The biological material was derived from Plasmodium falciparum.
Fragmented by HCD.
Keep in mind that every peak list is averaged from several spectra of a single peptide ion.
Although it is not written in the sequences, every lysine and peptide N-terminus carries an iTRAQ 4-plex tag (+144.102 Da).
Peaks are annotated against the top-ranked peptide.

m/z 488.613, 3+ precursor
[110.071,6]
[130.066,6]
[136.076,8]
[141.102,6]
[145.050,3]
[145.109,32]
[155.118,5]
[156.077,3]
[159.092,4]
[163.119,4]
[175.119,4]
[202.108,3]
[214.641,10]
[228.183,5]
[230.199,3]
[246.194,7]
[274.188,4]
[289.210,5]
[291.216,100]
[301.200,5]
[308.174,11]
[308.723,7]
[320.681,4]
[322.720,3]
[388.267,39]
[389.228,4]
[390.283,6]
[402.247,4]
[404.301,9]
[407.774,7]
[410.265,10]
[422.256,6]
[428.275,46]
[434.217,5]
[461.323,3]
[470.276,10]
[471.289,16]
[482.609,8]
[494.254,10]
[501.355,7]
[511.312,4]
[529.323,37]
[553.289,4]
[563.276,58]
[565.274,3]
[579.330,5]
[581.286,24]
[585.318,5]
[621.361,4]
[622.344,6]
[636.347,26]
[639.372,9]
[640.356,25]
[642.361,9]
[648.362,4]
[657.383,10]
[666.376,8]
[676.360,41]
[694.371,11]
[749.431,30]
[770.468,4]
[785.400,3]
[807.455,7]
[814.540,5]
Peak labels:
291.216 → y1
428.275 → y2
214.641 → y2^2
529.323 → y3
657.383 → y4
770.468 → y5
308.174 → b1
494.254 → b2
581.286 → b3
694.371 → b4
807.455 → b5
274.188 → y1-NH3
410.265 → y2-H2O
511.312 → y3-H2O
639.372 → y4-H2O
640.356 → y4-NH3
320.681 → y4-NH3^2
563.276 → b3-H2O
676.360 → b4-H2O
553.289 → a3
666.376 → a4
482.609 → precursor-H2O^3
110.071 → Imm-H
136.076 → Imm-Y
159.092 → Imm-W
145.109 → intact tag
Ranking:
1) YWSLIQTHK (99%)
Chemical formula: C64[13C]6H106N16[15N]2O16 | Calculated mass: 1462.8176 Da | Share of listed intensity explained: 63% | Order not fixed by the main ion series: none